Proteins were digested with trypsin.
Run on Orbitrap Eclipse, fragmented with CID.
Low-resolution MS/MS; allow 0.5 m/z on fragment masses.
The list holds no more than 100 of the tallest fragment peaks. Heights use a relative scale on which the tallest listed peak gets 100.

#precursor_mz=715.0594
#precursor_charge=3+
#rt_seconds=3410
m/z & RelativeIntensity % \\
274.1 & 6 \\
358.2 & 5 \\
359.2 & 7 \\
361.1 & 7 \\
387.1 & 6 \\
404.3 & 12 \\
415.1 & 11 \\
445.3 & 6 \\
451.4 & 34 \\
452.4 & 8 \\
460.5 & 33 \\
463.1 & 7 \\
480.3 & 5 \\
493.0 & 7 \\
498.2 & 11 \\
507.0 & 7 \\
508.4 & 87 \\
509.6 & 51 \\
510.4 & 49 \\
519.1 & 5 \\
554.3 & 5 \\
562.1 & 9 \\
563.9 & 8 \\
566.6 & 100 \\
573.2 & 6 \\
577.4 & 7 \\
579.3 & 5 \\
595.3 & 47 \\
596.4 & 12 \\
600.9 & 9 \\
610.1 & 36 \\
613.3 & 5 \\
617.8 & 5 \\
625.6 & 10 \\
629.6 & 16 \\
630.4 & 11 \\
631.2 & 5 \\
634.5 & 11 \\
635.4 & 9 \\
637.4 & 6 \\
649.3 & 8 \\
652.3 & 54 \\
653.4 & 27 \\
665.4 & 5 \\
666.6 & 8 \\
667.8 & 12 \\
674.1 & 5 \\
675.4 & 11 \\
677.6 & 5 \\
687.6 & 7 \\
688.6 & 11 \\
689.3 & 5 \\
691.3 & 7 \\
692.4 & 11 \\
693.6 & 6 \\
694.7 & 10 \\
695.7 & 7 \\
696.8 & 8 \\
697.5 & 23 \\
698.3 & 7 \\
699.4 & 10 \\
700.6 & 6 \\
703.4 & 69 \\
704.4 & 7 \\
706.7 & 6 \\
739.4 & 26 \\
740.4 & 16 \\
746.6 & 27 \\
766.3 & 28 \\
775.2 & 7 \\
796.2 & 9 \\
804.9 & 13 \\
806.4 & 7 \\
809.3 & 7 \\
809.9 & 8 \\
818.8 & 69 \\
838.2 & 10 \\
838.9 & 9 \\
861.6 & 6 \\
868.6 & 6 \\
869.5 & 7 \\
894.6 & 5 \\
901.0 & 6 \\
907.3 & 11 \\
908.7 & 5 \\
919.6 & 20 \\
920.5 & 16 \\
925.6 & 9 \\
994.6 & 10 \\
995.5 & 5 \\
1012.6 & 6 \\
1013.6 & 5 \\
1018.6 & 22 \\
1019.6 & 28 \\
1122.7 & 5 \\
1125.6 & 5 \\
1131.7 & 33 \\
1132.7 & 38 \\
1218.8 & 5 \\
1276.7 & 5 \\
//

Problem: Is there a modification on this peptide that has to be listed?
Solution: Yes, a TMTpro tag on the N-terminus, carbamidomethylation on C4 and a TMTpro tag on K15.

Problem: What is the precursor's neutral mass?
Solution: The m/z less the proton mass (1.00728), all multiplied by 3, is 2142.156 Da.

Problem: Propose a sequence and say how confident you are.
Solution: {"[+304.2071]-VNQC[+57.0215]IVISGESGSGK[+304.2071]": "confident"}

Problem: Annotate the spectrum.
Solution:
451.4  y1
508.4  y2
595.3  y3
652.3  y4
739.4  y5
868.6  y6
925.6  y7
1012.6  y8
507.0  y8^2+
1125.6  y9
404.3  b1
806.4  b4
919.6  b5
460.5  b5^2+
1018.6  b6
1131.7  b7
566.6  b7^2+
1218.8  b8
610.1  b8^2+
703.4  b10^2+
746.6  b11^2+
818.8  b13^2+
577.4  y3-H2O
994.6  y8-H2O
600.9  b8-H2O^2+
452.4  y1 iso1
596.4  y3 iso1
653.4  y4 iso1
740.4  y5 iso1

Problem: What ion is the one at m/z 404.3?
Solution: m/z 404.3, ion b1, the first residue (V), charge 1+.

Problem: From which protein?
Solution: Unconventional myosin-IXb (MYO9B, Q13459), residues 231 to 245.

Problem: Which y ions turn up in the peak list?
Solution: y1, y2, y3, y4, y5, y6, y7, y8 and y9.

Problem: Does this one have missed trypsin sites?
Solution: No.